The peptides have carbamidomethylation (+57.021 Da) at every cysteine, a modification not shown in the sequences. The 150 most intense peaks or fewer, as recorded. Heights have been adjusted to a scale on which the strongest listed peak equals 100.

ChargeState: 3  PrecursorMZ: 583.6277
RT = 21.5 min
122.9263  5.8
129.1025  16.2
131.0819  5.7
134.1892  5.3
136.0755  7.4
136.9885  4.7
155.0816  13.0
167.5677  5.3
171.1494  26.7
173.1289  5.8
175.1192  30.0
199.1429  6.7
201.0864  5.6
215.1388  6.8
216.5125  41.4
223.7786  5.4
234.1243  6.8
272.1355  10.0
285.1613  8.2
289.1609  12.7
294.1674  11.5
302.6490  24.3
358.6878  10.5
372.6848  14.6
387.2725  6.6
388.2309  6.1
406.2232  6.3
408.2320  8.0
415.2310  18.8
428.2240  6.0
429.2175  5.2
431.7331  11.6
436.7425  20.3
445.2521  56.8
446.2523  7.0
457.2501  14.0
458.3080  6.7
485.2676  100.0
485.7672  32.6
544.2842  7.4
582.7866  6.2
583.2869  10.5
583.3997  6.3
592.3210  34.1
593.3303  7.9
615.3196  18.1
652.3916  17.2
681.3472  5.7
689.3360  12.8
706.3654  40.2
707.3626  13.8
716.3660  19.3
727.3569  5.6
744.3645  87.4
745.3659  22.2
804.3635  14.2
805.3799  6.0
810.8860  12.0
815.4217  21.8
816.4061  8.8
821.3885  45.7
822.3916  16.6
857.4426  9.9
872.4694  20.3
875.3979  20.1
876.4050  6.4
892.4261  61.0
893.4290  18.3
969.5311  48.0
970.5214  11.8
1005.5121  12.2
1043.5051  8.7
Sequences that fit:
- RKGDSAEIADNFGVNR | 0.99
Chemical formula: C72H117N25O26; Mass error: +0.6 ppm; Species: Echinococcus multilocularis
Assigned peaks:
175.12  y1
201.09  int. AE
272.14  y2-NH3
289.16  y2
372.68  b7^2
388.23  y3
428.22  y4-NH3
445.25  y4
446.25  y4 iso1
457.25  b4
544.28  b5
592.32  y5
615.32  b6
689.34  y6-NH3
706.37  y6
707.36  y6 iso1
716.37  a7
744.36  b7
745.37  b7 iso1
804.36  y7-NH3
821.39  y7
822.39  y7 iso1
857.44  b8
875.40  y8-NH3
876.41  y8-NH3 iso1
892.43  y8
893.43  y8 iso1
1005.51  y9
1043.51  b10

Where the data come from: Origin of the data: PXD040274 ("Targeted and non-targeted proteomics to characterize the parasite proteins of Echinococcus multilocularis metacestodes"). The sample under study is from Echinococcus multilocularis. Experimental condition: material: metacestode vesicle tissue; method: nanoLC C18, Q Exactive, data-dependent label-free. Protease for the digest: trypsin. Fragment ions were generated by HCD.